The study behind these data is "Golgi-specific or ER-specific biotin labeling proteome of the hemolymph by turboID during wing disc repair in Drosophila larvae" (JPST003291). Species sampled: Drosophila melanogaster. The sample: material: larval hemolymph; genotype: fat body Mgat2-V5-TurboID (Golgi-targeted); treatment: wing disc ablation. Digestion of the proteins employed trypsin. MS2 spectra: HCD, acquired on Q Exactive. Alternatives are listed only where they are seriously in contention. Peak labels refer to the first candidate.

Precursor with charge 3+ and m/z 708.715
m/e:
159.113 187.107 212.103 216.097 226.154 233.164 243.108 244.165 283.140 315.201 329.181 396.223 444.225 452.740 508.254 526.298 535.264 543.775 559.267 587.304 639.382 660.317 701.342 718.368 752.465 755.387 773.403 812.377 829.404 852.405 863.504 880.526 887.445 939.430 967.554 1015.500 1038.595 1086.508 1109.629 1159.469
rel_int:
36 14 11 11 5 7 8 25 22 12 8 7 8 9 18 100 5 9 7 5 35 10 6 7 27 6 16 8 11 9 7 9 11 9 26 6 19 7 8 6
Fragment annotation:
y2 +PK: 244.165
y3 +A: 315.201
y5 +PN: 526.298
y6 +L: 639.382
y7 +L: 752.465
y8 +Q: 880.526
y9 +S: 967.554
y10 +A: 1038.595
y11 +A: 1109.629
b2 +SV: 187.107
b5 +DKE: 559.267
b6 +T: 660.317
b7 +L: 773.403
b8 +N: 887.445
b8++: 444.225
b9 +Q: 1015.500
b9++: 508.254
b10++ +A: 543.775
y2-H2O: 226.154
y8-NH3: 863.504
b7-H2O: 755.387
b10-NH3++: 535.264
a2: 159.113
int. PN: 212.103
int. SQ: 216.097
int. NQ: 243.108
int. PNA: 283.140
int. TLN: 329.181
int. LPNA: 396.223
First choice: SVDKETLNQAASQLLPNAPK [almost certain]
PTMs: none
Elemental formula: C91H154N26O32
Monoisotopic mass: 2123.1222 Da
Bonds covered: 14 of 19
Observed mass: 2123.123 Da
Stretches of unproven order: S1-V2, D3-E5, P16-N17, P19-K20